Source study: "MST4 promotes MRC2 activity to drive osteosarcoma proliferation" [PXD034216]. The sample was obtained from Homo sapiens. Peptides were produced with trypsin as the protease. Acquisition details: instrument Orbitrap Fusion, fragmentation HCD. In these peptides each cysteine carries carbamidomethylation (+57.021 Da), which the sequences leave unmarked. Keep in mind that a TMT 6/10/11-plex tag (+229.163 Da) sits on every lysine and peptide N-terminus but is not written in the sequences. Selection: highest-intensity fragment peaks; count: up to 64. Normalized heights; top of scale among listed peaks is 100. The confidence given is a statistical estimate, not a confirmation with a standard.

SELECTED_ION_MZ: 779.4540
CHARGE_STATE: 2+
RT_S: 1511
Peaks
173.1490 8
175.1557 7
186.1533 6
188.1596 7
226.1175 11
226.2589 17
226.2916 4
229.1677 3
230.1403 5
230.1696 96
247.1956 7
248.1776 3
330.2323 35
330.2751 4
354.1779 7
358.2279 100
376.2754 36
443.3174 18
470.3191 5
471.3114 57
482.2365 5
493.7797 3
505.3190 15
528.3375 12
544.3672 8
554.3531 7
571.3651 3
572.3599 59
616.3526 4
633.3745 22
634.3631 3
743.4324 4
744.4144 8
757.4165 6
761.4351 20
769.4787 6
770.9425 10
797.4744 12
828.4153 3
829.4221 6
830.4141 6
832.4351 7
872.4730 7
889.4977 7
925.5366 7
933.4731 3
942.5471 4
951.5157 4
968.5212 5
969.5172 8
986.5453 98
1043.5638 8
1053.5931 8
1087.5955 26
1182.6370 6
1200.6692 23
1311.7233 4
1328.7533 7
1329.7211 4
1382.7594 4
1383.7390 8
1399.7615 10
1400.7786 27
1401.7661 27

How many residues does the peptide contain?
Its length is 9 residues.

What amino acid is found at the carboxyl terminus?
K, lysine.

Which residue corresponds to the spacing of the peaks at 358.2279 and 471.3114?
Difference 113.0835, in line with leucine or isoleucine (L/I) (residue mass 113.0841).

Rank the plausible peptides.
QITPQQQEK 99%

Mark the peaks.
226.1175 [internal-PQ]; 230.1696 [intact tag]; 330.2323 [a1]; 354.1779 [internal-PQQ]; 358.2279 [b1]; 376.2754 [y1]; 443.3174 [a2]; 471.3114 [b2]; 482.2365 [internal-PQQQ]; 493.7797 [y6++]; 505.3190 [y2]; 544.3672 [a3]; 554.3531 [b3-H2O]; 572.3599 [b3]; 616.3526 [y3-NH3]; 633.3745 [y3]; 743.4324 [y4-H2O]; 744.4144 [y4-NH3]; 761.4351 [y4]; 769.4787 [a5]; 770.9425 [precursor-NH3++]; 797.4744 [b5]; 872.4730 [y5-NH3]; 889.4977 [y5]; 925.5366 [b6]; 968.5212 [y6-H2O]; 969.5172 [y6-NH3]; 986.5453 [y6]; 1053.5931 [b7]; 1087.5955 [y7]; 1182.6370 [b8]; 1200.6692 [y8]